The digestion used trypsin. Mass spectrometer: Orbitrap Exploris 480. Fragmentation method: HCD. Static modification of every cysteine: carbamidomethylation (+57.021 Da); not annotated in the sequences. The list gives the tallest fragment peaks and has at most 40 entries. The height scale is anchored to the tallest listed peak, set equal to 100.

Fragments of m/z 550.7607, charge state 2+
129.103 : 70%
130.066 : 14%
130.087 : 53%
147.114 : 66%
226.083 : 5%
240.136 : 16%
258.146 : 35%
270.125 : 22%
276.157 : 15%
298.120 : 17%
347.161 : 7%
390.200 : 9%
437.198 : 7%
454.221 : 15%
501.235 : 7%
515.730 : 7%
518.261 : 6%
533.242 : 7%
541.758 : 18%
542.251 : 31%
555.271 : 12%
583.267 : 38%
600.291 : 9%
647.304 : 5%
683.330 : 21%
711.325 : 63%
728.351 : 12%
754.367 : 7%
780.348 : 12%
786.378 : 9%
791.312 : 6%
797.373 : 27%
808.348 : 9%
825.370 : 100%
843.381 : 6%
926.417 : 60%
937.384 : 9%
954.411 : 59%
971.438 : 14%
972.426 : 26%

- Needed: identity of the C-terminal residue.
  It is lysine (K).

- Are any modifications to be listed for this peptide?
  Modified: yes (cyclisation to pyroglutamate on the N-terminus).

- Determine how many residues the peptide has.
  A total of 8 residues.

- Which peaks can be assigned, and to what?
  147.114: y1 +K, 276.157: y2 +E, 390.200: y3 +N, 518.261: y4 +Q, 647.304: y5 +E, 298.120: b2 +(-17.03)-QW, 454.221: b3 +R, 583.267: b4 +E, 711.325: b5 +Q, 825.370: b6 +N, 954.411: b7 +E, 129.103: y1-H2O, 130.087: y1-NH3, 258.146: y2-H2O, 501.235: y4-NH3, 786.378: y6-NH3, 437.198: b3-NH3, 347.161: b5-H2O++, 808.348: b6-NH3, 937.384: b7-NH3, 270.125: a2, 555.271: a4, 683.330: a5, 797.373: a6, 926.417: a7, 541.758: precursor-H2O++, 542.251: precursor-NH3++, 600.291: internal WREQ

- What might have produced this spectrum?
  (-17.03)-QWREQNEK
Confidence: secure, 99%

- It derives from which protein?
  Paired amphipathic helix protein Sin3b (LOC113504319, A0A7E5WQC9), residues 843 to 850; number of other genes with the same peptide: 1.

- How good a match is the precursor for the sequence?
  The m/z calculates to 550.7596, so the error is +2.0 ppm.

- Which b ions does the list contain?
  b2, b3, b4, b5, b6 and b7.